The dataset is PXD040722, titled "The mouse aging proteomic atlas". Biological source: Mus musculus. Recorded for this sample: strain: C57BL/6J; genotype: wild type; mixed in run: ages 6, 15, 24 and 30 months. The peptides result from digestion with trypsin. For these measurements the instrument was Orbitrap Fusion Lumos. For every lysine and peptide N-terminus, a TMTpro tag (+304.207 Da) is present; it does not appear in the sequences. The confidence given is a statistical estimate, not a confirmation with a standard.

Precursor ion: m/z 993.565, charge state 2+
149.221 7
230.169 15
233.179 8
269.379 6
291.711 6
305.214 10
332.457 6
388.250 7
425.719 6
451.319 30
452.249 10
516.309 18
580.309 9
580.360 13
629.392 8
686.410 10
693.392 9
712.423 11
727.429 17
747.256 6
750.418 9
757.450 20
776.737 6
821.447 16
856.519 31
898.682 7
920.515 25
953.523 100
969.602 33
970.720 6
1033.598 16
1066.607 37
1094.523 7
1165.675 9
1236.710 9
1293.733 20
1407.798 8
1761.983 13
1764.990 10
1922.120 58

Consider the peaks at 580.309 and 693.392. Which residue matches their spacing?
The gap comes to 113.083. The residue that fits is leucine or isoleucine (L/I), residue mass 113.084.

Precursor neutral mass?
Computed: 1985.115 Da. Method: (m/z − 1.00728) × 2.

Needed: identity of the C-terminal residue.
Lysine (K)

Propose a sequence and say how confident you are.
M[+15.9949]QLGAVLPEFEK
Estimated confidence: firm, 99%

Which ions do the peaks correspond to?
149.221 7 ?
230.169 15 ?
233.179 8 ?
269.379 6 ?
291.711 6 ?
305.214 10 whole tag
332.457 6 ?
388.250 7 ?
425.719 6 ?
451.319 30 y1
452.249 10 b1
516.309 18 b2-CH4SO
580.309 9 b2
580.360 13 y2
629.392 8 b3-CH4SO
686.410 10 b4-CH4SO
693.392 9 b3
712.423 11 ?
727.429 17 y3
747.256 6 ?
750.418 9 b4
757.450 20 b5-CH4SO
776.737 6 ?
821.447 16 b5
856.519 31 b6-CH4SO
898.682 7 ?
920.515 25 b6
953.523 100 y5
969.602 33 b7-CH4SO
970.720 6 ?
1033.598 16 b7
1066.607 37 y6
1094.523 7 ?
1165.675 9 y7
1236.710 9 y8
1293.733 20 y9
1407.798 8 ?
1761.983 13 ?
1764.990 10 ?
1922.120 58 ?

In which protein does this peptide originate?
Solute carrier family 25 member 16 (Slc25a16, Q8C0K5), residues 268 to 279.

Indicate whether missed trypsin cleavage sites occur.
None were missed.

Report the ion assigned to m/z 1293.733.
Assignment for m/z 1293.733: y9, i.e. the last 9 residues (GAVLPEFEK), charge 1+.

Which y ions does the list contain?
y1, y2, y3, y5, y6, y7, y8 and y9.